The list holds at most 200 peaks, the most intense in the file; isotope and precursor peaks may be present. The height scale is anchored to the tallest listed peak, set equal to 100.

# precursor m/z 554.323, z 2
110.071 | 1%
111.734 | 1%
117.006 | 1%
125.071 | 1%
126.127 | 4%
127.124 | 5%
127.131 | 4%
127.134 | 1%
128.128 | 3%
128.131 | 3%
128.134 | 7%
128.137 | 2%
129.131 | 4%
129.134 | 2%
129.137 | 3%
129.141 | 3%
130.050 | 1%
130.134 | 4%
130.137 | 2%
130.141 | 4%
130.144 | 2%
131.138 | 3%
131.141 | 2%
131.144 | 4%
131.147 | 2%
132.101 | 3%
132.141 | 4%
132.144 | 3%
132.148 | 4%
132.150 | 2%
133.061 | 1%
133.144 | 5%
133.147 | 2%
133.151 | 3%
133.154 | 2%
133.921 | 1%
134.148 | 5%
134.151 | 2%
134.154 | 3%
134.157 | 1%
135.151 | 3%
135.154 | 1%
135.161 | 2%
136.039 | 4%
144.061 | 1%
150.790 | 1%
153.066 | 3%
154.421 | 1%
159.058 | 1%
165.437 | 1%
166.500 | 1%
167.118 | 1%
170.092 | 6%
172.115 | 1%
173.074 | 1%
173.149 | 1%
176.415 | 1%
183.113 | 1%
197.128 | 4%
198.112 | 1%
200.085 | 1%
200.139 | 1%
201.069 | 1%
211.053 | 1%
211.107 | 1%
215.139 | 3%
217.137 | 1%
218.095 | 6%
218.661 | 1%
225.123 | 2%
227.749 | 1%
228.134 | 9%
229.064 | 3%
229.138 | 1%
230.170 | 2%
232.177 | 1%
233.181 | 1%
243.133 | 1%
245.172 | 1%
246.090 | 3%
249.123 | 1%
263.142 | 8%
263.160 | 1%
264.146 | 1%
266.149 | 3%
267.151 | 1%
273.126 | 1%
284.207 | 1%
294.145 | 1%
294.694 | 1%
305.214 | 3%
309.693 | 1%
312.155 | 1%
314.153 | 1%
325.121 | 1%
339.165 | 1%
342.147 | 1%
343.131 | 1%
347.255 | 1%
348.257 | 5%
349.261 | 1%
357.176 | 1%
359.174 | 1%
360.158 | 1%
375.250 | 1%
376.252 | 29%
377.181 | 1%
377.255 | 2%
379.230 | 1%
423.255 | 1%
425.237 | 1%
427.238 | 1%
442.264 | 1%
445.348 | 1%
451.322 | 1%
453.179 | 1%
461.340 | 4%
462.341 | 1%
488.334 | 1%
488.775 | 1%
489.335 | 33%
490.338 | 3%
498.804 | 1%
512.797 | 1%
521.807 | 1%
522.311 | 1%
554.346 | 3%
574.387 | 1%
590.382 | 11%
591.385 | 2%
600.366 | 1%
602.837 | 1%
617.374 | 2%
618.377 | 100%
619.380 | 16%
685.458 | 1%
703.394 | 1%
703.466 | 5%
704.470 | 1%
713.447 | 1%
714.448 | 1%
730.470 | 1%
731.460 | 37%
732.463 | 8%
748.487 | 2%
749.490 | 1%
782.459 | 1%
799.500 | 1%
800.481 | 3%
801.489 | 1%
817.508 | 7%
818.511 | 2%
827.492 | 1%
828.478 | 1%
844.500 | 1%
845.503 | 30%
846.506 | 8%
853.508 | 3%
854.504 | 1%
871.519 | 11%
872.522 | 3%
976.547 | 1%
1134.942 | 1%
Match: (tmtpro)-ALELNML (strong, 95%)
Modified residues: a TMTpro tag on the N-terminus
Monoisotopic mass: 1106.6330 Da
Matched intensity: 83%
Backbone bonds with an ion: 6 of 6
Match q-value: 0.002
Protein's organism: Homo sapiens
Cleavage: one end was not made by the enzyme
Ions assigned: 263.142 (y2+), 377.181 (y3+), 376.252 (b1+), 489.335 (b2+), 618.377 (b3+), 731.460 (b4+), 845.503 (b5+), 976.547 (b6+), 359.174 (y3-H2O+), 360.158 (y3-NH3+), 600.366 (b3-H2O+), 713.447 (b4-H2O+), 827.492 (b5-H2O+), 828.478 (b5-NH3+), 348.257 (a1+), 461.340 (a2+), 590.382 (a3+), 703.466 (a4+), 817.508 (a5+), 200.139 (internal LN-CO), 215.139 (internal LE-CO), 218.095 (internal NM-CO), 225.123 (internal LE-H2O), 228.134 (internal LN), 243.133 (internal LE), 246.090 (internal NM), 339.165 (internal ELN-H2O), 357.176 (internal ELN), 305.214 (cleaved tag), 126.127 (reporter ion), 127.124 (reporter ion), 127.131 (reporter ion), 127.134 (reporter ion), 128.128 (reporter ion), 128.131 (reporter ion), 128.134 (reporter ion), 128.137 (reporter ion), 129.131 (reporter ion), 129.134 (reporter ion), 129.137 (reporter ion), 129.141 (reporter ion), 130.134 (reporter ion), 130.137 (reporter ion), 130.141 (reporter ion), 130.144 (reporter ion), 131.138 (reporter ion), 131.141 (reporter ion), 131.144 (reporter ion), 131.147 (reporter ion), 132.141 (reporter ion), 132.144 (reporter ion), 132.148 (reporter ion), 132.150 (reporter ion), 133.144 (reporter ion), 133.147 (reporter ion), 133.151 (reporter ion), 133.154 (reporter ion), 134.148 (reporter ion), 134.151 (reporter ion), 134.154 (reporter ion), 134.157 (reporter ion), 135.151 (reporter ion), 135.154 (reporter ion), 135.161 (reporter ion), 229.138 (internal LN isotope), 264.146 (y2+ isotope), 349.261 (a1+ isotope), 377.255 (b1+ isotope), 462.341 (a2+ isotope), 490.338 (b2+ isotope), 591.385 (a3+ isotope), 619.380 (b3+ isotope), 704.470 (a4+ isotope), 714.448 (b4-H2O+ isotope), 732.463 (b4+ isotope), 818.511 (a5+ isotope), 846.506 (b5+ isotope)

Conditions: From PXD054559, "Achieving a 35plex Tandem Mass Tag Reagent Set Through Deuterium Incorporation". Source organism: Homo sapiens. Sample details: material: cells. Protein digestion was performed with trypsin. Frag. method: HCD.